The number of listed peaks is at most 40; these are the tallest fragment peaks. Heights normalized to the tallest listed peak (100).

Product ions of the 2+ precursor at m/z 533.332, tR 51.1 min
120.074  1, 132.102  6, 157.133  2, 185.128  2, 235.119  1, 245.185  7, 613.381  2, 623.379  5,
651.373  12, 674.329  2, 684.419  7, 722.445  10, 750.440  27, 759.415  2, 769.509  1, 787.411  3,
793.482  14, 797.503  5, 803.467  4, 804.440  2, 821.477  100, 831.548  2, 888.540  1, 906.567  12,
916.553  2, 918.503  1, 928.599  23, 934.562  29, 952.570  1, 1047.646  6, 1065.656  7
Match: HPRFLVALI (0.99)
Modified residues: none
Elemental formula: C52H84N14O10
Share of listed intensity explained: 91%
Cleavages seen: 6 of 8
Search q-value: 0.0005
From protein: Phosphatidylinositide phosphatase SAC2 (INPP5F, Q9Y2H2)
Taxon: Homo sapiens
Fragment matches: 821.477 [b(7)], 934.562 [b(8)], 750.440 [b(6)], 928.599 [y(8)], 793.482 [a(7)], 651.373 [b(5)], 906.567 [a(8)], 722.445 [a(6)], 684.419 [int. PRFLVA], 245.185 [y(2)], 1065.656 [precursor], 132.102 [y(1)], 623.379 [a(5)], 803.467 [b(7)-H2O], 157.133 [int. AL-CO], 185.128 [int. AL], 613.381 [int. PRFLV], 916.553 [b(8)-H2O], 831.548 [y(7)], 235.119 [b(2)]

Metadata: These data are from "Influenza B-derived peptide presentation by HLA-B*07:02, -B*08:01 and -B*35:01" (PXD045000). Organism: Homo sapiens. The study identifies influenza B virus peptides presented by HLA-B*07:02, -B*08:01 and -B*35:01, using C1R B-lymphoblastoid cells transfected with each allele, infected with influenza B or left uninfected, and profiling HLA class I immunopeptidomes. This deposit holds the uninfected C1R.B*07:02 and C1R.B*35:01 samples, each split into 9 peptide fraction pools. The sample: strain: C1R.B*07:02; material: B-lymphoblastoid cells; genotype: transfected with HLA-B*07:02; treatment: uninfected; extract: HLA class I peptides immunopurified with W6/32 antibody; fraction: pool 7. The analysis was done without digesting the sample with a protease. Recorded on Q Exactive.